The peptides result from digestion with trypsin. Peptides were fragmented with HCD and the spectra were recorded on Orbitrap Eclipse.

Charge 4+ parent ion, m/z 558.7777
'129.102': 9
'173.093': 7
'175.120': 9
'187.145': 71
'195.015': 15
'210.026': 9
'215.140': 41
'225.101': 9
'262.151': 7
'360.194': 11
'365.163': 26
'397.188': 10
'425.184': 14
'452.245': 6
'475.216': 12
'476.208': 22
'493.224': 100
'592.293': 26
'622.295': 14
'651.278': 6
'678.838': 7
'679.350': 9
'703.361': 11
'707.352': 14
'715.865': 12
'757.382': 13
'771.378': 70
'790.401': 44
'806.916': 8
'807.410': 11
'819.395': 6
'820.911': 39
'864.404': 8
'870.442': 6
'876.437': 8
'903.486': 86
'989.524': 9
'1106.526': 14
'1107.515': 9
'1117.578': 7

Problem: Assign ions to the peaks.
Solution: 493.22 is y4 | 771.38 is b14^2 | 820.91 is b15^2 | 592.29 is y5 | 365.16 is y3 | 707.35 is b13^2 | 425.18 is b4 | 1106.53 is b10 | 622.30 is b11^2 | 475.22 is y4-H2O | 397.19 is a4 | 175.12 is y1 | 225.10 is internal-SH | 989.52 is y9 | 876.44 is y8 | 864.40 is b8 | 262.15 is y2 | 173.09 is a2 | 678.84 is b12^2 | 651.28 is b6 | 870.44 is b16^2

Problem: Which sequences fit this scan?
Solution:
  AESHPEVNIEHLGQVVQCSR, probability 0.99

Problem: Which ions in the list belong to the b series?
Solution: b4, b6, b8, b10, b11, b12, b13, b14, b15 and b16.

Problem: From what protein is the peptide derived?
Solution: Mucin-5AC (MUC5AC, P98088), residues 4678 to 4697.

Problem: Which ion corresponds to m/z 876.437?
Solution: Identity of m/z 876.437: y8 - the last 8 residues (GQVVQCSR), charge 1+.